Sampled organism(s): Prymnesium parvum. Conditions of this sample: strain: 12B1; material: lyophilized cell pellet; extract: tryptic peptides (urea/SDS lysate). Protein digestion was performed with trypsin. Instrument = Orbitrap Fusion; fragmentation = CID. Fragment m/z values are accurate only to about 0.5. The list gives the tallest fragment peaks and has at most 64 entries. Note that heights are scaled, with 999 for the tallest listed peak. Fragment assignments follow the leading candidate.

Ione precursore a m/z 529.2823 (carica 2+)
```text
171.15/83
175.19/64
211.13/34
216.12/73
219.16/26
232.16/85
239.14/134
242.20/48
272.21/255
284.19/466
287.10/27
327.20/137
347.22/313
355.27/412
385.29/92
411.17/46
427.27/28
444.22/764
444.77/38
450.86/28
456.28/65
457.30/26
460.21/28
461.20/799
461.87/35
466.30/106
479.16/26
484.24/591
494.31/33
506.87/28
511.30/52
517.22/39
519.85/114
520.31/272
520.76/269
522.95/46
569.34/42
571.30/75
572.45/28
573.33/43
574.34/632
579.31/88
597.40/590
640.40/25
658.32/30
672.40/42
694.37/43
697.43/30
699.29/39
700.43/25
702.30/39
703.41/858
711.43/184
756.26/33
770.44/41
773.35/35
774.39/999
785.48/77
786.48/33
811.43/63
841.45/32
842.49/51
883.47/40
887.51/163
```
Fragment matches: 175.19 -> y1+ | 232.16 -> y2+ | 347.22 -> y3+ | 461.20 -> y4+ | 574.34 -> y5+ | 703.41 -> y6+ | 774.39 -> y7+ | 887.51 -> y8+ | 171.15 -> b2+ | 284.19 -> b3+ | 355.27 -> b4+ | 484.24 -> b5+ | 597.40 -> b6+ | 711.43 -> b7+ | 883.47 -> b9+ | 466.30 -> b5-H2O+ | 579.31 -> b6-H2O+ | 694.37 -> b7-NH3+ | 327.20 -> a4+ | 456.28 -> a5+ | 444.22 -> y8++ or y4-NH3+ | 520.31 -> p-H2O++
Leading candidate: GLLAEINN(deam)GR
Estimated confidence: 95%
Modifications: deamidation on N8
Molecular formula: C44H76N14O16
Calculated mass: 1056.5564 Da
Mass error: -6.0 ppm
Cleavages seen: 8 of 9
Precursor neutral mass: 1056.550 Da
Order not shown by the fragments: G1-L2